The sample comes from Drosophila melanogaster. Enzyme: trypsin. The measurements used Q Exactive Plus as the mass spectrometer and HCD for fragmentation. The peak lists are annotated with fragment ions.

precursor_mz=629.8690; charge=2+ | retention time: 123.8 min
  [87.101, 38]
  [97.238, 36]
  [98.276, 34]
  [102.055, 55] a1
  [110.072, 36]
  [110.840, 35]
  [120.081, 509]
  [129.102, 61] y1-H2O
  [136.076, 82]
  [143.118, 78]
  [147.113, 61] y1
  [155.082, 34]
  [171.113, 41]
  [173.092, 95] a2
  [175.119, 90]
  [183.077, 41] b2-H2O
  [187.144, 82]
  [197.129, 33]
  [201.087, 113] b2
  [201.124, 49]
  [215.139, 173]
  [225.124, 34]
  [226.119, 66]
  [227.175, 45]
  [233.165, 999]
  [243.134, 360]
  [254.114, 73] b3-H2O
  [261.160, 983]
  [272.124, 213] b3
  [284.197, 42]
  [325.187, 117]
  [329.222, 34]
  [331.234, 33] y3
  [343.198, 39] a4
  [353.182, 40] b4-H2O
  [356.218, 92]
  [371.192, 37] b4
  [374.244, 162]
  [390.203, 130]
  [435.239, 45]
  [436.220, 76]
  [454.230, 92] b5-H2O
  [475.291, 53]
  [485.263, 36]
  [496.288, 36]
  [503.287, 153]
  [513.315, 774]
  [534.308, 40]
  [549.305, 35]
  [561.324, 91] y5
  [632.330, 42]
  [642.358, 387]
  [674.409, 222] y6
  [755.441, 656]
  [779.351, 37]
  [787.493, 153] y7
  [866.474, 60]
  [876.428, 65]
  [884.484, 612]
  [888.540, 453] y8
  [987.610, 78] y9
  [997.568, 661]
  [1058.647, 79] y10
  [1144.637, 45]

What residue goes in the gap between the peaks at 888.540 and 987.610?
The match is valine (V): gap 99.070, residue mass 99.068.

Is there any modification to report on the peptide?
No modifications to list.

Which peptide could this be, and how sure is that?
EAAVTILTEALK (0.99)
Probably mixed in: LFLELEPQLR/2 at m/z 629.36, with 175.119 -> y1 | 261.160 -> b2 | 374.244 -> b3 | 503.287 -> b4 | 513.315 -> y4 | 642.358 -> y5 | 755.441 -> y6 | 884.484 -> y7 | 997.568 -> y8 | 1144.637 -> y9